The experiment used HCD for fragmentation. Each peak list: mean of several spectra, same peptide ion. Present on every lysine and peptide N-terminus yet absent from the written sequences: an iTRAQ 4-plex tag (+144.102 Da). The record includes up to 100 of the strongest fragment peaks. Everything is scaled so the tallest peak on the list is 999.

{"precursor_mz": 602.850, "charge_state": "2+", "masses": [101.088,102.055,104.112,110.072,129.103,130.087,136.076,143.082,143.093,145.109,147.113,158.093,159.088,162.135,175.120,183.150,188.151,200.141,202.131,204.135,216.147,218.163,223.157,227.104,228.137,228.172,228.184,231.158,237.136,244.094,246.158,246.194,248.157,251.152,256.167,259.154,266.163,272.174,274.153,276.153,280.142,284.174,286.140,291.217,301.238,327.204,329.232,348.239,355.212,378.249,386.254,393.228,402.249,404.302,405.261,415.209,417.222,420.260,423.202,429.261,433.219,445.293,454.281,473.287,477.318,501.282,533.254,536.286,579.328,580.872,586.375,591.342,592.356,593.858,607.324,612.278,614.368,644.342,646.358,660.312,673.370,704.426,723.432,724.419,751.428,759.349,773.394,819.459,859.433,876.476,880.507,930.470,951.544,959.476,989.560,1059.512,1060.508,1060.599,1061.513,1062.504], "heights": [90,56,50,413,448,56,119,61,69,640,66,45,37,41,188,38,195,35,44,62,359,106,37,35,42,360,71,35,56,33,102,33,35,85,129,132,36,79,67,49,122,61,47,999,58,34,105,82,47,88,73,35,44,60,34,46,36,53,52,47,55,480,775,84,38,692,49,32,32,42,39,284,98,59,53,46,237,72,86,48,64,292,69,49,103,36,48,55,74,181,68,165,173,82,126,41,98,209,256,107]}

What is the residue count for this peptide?
8 residues in total.

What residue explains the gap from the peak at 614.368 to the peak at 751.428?
The match is histidine (H): gap 137.060, residue mass 137.059.

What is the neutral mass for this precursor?
M = (m/z − 1.00728) × 2 = 1203.685 Da.

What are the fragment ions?
immonium H 110.072
immonium Y 136.076
cleaved tag 145.109
a1 188.151
b1 216.147
LH-CO internal 223.157
LH internal 251.152
IGD internal 286.140
y1 291.217
a2 301.238
b2 329.232
b3 386.254
GDLH internal 423.202
y2 454.281
a4 473.287
b4 501.282
a5 586.375
y3 591.342
b5 614.368
y4 704.426
a6 723.432
b6 751.428
y5 819.459
y6 876.476
y7 989.560

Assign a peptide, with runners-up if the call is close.
AIGDLHYK, 99%

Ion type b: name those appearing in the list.
b1, b2, b3, b4, b5 and b6.

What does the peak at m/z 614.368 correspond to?
The signal at m/z 614.368 is annotated b5: the first 5 residues (AIGDL), charge 1+.

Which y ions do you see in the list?
y1, y2, y3, y4, y5, y6 and y7.